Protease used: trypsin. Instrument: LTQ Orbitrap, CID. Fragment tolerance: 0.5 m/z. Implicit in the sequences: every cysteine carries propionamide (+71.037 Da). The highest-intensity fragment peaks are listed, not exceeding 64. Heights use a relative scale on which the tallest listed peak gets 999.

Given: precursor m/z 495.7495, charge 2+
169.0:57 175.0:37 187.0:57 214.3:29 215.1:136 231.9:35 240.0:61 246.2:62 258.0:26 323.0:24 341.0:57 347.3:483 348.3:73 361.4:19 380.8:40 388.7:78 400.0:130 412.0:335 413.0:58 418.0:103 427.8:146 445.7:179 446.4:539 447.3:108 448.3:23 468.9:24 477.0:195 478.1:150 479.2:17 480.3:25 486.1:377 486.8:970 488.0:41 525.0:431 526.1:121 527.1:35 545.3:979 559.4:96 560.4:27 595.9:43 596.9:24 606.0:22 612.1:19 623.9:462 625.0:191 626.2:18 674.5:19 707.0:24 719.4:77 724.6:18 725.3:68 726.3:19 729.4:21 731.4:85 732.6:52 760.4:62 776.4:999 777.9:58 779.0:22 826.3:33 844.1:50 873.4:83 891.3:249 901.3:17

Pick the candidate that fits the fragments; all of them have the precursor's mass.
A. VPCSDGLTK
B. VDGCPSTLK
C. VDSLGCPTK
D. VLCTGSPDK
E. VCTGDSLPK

B, that is, VDGCPSTLK. b and y ions matched: 5 for A, 11 for B, 6 for C, 7 for D and 4 for E.

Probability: 0.99
Annotated peaks: {"545.3": "y5", "719.4": "y6", "776.4": "y7", "388.7": "y7^2", "891.3": "y8", "215.1": "b2", "731.4": "b7", "873.4": "y8-18", "826.3": "b8-18", "187.0": "a2", "446.4": "y8^2 or b4", "486.8": "p-18^2", "732.6": "b7 iso1"}